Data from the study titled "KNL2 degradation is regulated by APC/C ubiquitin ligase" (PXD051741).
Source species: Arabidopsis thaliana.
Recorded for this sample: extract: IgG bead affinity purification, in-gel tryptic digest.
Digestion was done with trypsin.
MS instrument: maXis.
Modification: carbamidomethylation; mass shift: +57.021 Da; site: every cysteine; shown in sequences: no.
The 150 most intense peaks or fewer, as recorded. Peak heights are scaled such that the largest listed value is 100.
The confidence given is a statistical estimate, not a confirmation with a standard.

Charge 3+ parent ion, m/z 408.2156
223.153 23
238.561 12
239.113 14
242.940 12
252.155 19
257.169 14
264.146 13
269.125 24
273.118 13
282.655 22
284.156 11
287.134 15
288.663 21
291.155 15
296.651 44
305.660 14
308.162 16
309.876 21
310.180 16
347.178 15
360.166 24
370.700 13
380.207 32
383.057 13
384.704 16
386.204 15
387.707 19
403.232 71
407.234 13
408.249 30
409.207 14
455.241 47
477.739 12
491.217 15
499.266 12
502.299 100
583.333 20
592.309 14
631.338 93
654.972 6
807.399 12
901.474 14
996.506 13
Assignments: 403.232 (y3 +VER); 502.299 (y4 +V); 631.338 (y5 +E); 384.704 (y6^2 +H); 455.241 (b4); 592.309 (b5 +H); 296.651 (b5^2); 287.134 (y2-NH3); 386.204 (y3-NH3); 807.399 (y7-H2O); 477.739 (y8-H2O^2); 380.207 (b3-H2O); 901.474 (b8-H2O); 223.153 (a2)
Top hit: HLFGHEVVER (moderate, 75%)
Precursor neutral mass: 1221.625 Da